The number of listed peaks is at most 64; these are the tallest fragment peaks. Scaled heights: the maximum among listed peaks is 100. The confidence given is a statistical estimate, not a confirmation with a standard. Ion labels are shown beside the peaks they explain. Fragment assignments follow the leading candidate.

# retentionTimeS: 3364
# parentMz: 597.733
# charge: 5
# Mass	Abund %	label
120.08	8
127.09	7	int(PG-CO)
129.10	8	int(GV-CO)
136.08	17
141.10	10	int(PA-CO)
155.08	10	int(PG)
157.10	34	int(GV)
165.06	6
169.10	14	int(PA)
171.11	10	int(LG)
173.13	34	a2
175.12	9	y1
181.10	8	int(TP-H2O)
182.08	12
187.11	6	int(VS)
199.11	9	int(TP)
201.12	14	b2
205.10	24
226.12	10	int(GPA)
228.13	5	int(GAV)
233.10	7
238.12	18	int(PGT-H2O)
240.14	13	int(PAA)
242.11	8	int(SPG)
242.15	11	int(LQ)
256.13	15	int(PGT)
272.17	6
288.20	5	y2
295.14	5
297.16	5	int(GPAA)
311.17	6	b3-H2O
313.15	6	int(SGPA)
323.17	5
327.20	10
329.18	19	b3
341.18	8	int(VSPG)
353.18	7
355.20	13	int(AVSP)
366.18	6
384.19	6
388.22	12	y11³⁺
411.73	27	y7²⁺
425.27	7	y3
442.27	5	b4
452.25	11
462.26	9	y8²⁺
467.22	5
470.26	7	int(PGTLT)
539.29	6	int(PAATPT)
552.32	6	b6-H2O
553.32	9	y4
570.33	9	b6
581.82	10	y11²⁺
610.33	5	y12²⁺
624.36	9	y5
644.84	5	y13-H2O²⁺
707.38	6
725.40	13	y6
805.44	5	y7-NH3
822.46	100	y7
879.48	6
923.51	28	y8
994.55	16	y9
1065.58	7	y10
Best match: SLQLGAVSPGTLTPTGVVSGPAATPTAQHLR
Conf.: 99%
Monoisotopic mass: 2983.6091 Da | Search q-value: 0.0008 | Protein match: Transcriptional coactivator YAP1 (YAP1, P46937) | Species: Homo sapiens | Neutral mass: 2983.629 Da | Stretches of unproven order: S1-L2, G5-A6, V7-S19

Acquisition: Species of origin: Homo sapiens. Recorded for this sample: strain: HEK293T; material: cells; genotype: Flag-YAP with HA-TAK1 kinase-dead overexpression; extract: anti-Flag immunoprecipitate (YAP). The enzyme used for digestion was trypsin. Recorded with HCD fragmentation (instrument: LTQ Orbitrap Elite).